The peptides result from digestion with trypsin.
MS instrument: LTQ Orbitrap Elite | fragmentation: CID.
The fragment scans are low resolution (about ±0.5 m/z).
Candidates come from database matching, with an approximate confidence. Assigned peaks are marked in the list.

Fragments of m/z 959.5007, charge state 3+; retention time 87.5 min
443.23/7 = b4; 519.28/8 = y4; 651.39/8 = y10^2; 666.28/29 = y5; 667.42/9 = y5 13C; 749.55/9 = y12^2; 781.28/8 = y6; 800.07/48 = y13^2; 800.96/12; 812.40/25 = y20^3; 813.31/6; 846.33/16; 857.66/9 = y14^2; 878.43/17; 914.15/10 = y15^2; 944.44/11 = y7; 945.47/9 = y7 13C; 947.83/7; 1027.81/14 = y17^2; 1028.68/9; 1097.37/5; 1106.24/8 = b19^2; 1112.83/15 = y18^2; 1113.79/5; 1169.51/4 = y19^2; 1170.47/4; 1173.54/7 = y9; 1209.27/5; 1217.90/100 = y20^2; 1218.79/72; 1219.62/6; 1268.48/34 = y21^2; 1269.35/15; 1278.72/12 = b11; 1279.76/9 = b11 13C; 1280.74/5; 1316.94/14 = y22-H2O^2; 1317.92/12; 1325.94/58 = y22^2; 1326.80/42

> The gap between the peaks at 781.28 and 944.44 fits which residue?
Gap 163.16: tyrosine (Y), residue mass 163.06.

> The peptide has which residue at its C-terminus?
The residue is arginine (R).

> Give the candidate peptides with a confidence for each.
LLDTPIK[Acetyl]NLLDTPVKTQYDFPSC[Carbamidomethyl]R, 99%

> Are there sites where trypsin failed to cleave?
Yes: after K15 (1 in all).

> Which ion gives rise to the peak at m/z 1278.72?
That peak, m/z 1278.72, is b11: the first 11 residues (LLDTPIKNLLD), charge 1+.

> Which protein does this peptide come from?
Methylcytosine dioxygenase TET2 (TET2, Q6N021), residues 1111 to 1134.

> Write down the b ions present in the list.
b4, b11 and b19.